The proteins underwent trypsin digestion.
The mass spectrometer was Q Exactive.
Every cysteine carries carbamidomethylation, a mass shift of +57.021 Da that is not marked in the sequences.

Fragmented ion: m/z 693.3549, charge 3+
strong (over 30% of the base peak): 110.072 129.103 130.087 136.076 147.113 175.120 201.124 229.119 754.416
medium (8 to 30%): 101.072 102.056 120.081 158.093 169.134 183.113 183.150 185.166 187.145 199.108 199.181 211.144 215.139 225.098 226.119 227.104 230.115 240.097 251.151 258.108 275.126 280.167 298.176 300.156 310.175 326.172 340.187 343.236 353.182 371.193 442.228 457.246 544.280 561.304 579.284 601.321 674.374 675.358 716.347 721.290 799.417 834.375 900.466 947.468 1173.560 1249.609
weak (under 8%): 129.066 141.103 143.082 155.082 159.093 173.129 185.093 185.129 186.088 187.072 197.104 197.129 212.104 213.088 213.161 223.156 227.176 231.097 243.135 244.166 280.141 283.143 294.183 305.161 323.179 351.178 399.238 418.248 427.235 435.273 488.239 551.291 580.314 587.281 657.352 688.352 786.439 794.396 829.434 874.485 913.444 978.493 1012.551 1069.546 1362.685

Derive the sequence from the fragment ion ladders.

The uncharged mass of the precursor at m/z 693.3549 (3+) is 2077.043 Da.

y series read C-terminus first; origin at water plus a proton (19.018):
y1 147.113: +128.095 = K
y2 310.175: +163.062 = Y
y3 457.246: +147.071 = F
y4 544.280: +87.034 = S
y5 657.352: +113.072 = L/I
y6 754.416: +97.064 = P
y8 978.493: +224.077 = a gap that may be H + S (this step gives no order)
y(n) 1249.609: +271.116 = a gap that may be D + R (this step gives no order)
y(n) 1362.685: +113.076 = L/I
From the last y ion to the whole peptide (MH+): 715.37 = an open gap

b series, read from the N-terminus, beginning at a proton (1.007):
b2 229.119: +228.112 = a gap that may be D + L/I, or E + V, or M + P (this step gives no order)
b3 300.156: +71.037 = A
b4 371.193: +71.037 = A
b5 442.228: +71.035 = A
b6 579.284: +137.056 = H
b7 716.347: +137.063 = H
b8 829.434: +113.087 = L/I
b9 900.466: +71.032 = A

Given the precursor mass, the b ion at 900.466 and the y ion at 978.493 break bonds that are 200.10 apart: a gap that may be A + E, or L/I + S, or T + V (this step gives no order)

The steps fix [228.112]AAAHHLA[200.10][224.077]PLSFYK, where a mass stands for residues that they leave open. L = Leu or Ile.

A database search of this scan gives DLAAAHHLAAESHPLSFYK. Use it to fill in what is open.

DL accounts for the 228.112 gap (calc. 228.111).
AE accounts for the 200.10 gap (calc. 200.080).
SH accounts for the 224.077 gap (calc. 224.091).
Total: 2077.038 Da calculated, 2077.043 Da from the precursor.

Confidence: almost certain
Peak labels:
mz,ion
147.113,y1
310.175,y2
457.246,y3
544.280,y4
657.352,y5
754.416,y6
978.493,y8
1249.609,y11
1362.685,y12
229.119,b2
300.156,b3
371.193,b4
442.228,b5
579.284,b6
716.347,b7
829.434,b8
900.466,b9
129.103,y1-H2O
130.087,y1-NH3
353.182,b4-H2O
201.124,a2
551.291,a6
688.352,a7
143.082,AA internal
183.150,PL-CO internal
185.129,LA internal
197.104,SH-CO internal
211.144,PL internal
223.156,HL-CO internal
225.098,SH internal
251.151,HL internal
275.126,HH internal
280.141,AAH internal
280.167,PLS-H2O internal
298.176,PLS internal
351.178,AAAH internal
102.056,imm E
110.072,imm H
120.081,imm F
136.076,imm Y